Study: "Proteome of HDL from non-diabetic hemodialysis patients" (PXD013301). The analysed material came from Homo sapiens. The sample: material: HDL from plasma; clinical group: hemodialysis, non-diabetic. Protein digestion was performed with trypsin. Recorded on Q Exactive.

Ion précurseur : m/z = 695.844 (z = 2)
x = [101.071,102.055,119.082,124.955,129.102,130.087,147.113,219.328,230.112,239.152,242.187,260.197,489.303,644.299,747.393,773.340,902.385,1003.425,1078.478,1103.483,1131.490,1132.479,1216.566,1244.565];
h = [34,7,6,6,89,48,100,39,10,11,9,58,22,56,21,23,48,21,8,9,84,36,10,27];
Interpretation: [Carbamidomethyl]-VRESDEETQIK (prob. 55%) or VRE[Carbamidomethyl]SDEETQIK (prob. 10%) or VRESD[Carbamidomethyl]EETQIK (prob. 5%) or anything else (prob. 30%)
The peaks do not settle the modification site.
Measured neutral mass: 1389.673 Da
Annotated peaks for the leading candidate:
- 101.07: imm. Q
- 102.06: imm. E
- 129.10: a1
- 130.09: y1-NH3
- 147.11: y1
- 230.11: int(TQ)
- 242.19: y2-H2O
- 260.20: y2
- 489.30: y4
- 644.30: b5
- 747.39: y6
- 773.34: b6
- 902.39: b7
- 1003.43: b8
- 1078.48: y9
- 1131.49: b9
- 1216.57: y10-H2O
- 1244.57: b10